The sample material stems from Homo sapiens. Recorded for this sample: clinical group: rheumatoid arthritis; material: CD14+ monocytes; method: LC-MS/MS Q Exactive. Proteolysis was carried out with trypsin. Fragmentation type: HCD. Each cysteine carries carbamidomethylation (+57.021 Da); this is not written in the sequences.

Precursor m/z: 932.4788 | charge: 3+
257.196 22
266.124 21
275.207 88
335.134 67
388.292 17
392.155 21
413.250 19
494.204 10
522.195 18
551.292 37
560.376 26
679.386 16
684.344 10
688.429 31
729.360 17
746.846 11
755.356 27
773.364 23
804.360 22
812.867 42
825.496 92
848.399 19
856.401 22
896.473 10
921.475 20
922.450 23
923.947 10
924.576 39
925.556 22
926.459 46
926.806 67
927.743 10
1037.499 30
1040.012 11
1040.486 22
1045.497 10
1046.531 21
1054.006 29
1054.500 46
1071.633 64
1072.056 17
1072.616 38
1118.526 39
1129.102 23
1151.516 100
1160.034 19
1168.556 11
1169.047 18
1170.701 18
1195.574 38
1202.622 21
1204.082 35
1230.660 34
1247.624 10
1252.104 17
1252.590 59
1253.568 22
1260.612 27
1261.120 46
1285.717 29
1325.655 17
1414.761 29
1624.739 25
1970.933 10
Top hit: NGYGFINRNDTKEDVFVHQTAIKK selected as M+1 - 90%
Formula: C124H192N36O38
Monoisotopic mass: 2793.4198 Da
Cleavages seen: 17 of 23
Peaks accounted for:
257.196 22 y2-H2O+
266.124 21 int HQ
275.207 88 y2+
335.134 67 b3+
388.292 17 y3+
392.155 21 b4+
413.250 19 y7++
494.204 10 n/a
522.195 18 b5-NH3+
551.292 37 n/a
560.376 26 y5+
679.386 16 n/a
684.344 10 n/a
688.429 31 y6+
729.360 17 n/a
746.846 11 b13-NH3++
755.356 27 b13++
773.364 23 n/a
804.360 22 b14-NH3++
812.867 42 b14++
825.496 92 y7+
848.399 19 n/a
856.401 22 n/a
896.473 10 n/a
921.475 20 n/a
922.450 23 b8+
923.947 10 n/a
924.576 39 y8+
925.556 22 n/a
926.459 46 parent-NH3+++
926.806 67 n/a
927.743 10 n/a
1037.499 30 n/a
1040.012 11 n/a
1040.486 22 n/a
1045.497 10 b18-NH3++
1046.531 21 n/a
1054.006 29 b18++
1054.500 46 b18++ M+1
1071.633 64 y9+
1072.056 17 y18++
1072.616 38 n/a
1118.526 39 n/a
1129.102 23 n/a
1151.516 100 b10+
1160.034 19 b20-NH3++
1168.556 11 b20++
1169.047 18 b20++ M+1
1170.701 18 y10+
1195.574 38 b21-NH3++
1202.622 21 n/a
1204.082 35 b21++
1230.660 34 y21++
1247.624 10 n/a
1252.104 17 b22-NH3++
1252.590 59 b11+
1253.568 22 n/a
1260.612 27 b22++
1261.120 46 b22++ M+1
1285.717 29 y11+
1325.655 17 n/a
1414.761 29 y12+
1624.739 25 b14+
1970.933 10 n/a